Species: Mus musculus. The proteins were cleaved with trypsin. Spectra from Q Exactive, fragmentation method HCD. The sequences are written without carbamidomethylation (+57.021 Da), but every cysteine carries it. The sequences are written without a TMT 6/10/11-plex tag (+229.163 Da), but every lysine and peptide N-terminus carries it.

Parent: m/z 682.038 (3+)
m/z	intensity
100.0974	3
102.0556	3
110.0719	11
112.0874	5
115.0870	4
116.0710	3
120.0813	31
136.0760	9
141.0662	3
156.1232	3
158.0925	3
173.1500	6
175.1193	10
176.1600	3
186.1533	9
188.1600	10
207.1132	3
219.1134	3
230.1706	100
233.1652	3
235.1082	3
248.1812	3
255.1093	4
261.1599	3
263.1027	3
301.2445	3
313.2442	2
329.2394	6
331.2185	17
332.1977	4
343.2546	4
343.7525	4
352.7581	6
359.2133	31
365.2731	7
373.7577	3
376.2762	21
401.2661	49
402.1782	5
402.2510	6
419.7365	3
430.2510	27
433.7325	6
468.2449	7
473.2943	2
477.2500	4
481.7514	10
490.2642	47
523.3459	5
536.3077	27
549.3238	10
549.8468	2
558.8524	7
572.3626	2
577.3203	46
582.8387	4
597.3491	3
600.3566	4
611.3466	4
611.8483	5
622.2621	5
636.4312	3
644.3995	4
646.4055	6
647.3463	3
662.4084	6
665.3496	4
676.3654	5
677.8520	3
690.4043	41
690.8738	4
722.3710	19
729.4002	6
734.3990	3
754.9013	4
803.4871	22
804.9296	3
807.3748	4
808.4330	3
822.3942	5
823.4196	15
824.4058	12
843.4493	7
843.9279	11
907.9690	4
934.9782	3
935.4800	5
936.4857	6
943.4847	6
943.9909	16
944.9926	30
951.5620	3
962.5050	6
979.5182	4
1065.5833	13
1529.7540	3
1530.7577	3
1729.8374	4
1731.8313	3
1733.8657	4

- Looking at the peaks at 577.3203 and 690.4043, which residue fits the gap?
  The residue matching the gap of 113.0840 is leucine or isoleucine (L/I), residue mass 113.0841.

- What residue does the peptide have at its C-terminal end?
  That is lysine (K).

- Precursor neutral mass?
  Take the m/z, subtract 1.00728, multiply what remains by 3, and you get 2043.092 Da.

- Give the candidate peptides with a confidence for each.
  EAFLLFDRTGECK
Certainty: 0.99

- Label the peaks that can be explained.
  tag ion	230.1706
y6^2	490.2642
b3	577.3203
b4	690.4043
b1	359.2133
imm(F)	120.0813
y2	536.3077
b2	430.2510
b5	803.4871
y1	376.2762
y4	722.3710
a1	331.2185
y5	823.4196
b7	1065.5833
a3	549.3238
y6-NH3^2	481.7514
y12^2	843.4493
a4	662.4084
a2	402.2510
b8^2+i	611.8483
prec-NH3^3	676.3654
imm(R-NH3)	112.0874
AFL internal	332.1977
b8^2	611.3466
b11^2	754.9013
y3	665.3496
y6	979.5182
y9^2	677.8520
FL-CO internal	233.1652
imm(E)	102.0556
AF internal	219.1134
FD-CO internal	235.1082
FL internal	261.1599
y10^2	734.3990
FD internal	263.1027

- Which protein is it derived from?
  Myosin light chain 1/3, skeletal muscle isoform (Myl1, P05977), residues 51 to 63.